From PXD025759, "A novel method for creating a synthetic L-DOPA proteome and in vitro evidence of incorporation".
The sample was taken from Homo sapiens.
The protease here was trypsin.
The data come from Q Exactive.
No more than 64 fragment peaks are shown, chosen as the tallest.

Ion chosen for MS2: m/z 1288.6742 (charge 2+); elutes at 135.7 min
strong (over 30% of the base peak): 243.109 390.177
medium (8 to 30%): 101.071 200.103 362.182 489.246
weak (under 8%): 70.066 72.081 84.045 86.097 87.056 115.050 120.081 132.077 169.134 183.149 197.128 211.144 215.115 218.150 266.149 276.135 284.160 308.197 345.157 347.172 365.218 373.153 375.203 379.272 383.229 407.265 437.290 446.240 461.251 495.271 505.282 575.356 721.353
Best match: [Carbamyl]-AQFVPLPVSVSVEFAVAATDC[Propionamide]IAK
Chance of being right: 40%
Peak labels: {"imm P": 70.066, "imm V": 72.081, "imm E-H2O": 84.045, "imm L/I": 86.097, "a1+": 87.056, "imm Q": 101.071, "b1+": 115.050, "imm F": 120.081, "int VP-CO": 169.134, "int PL-CO": 183.149, "int VP": 197.128, "int PL": 211.144, "a2+": 215.115, "y2+": 218.150, "b2+": 243.109, "int PVS-H2O": 266.149, "int QF": 276.135, "int PVS": 284.160, "int PLP": 308.197, "a3+": 362.182, "b3-NH3+": 373.153, "int QFV": 375.203, "int PVSV": 383.229, "b3+": 390.177, "int VPLP": 407.265, "a4+": 461.251, "b4+": 489.246, "y4+": 505.282, "y6+": 721.353}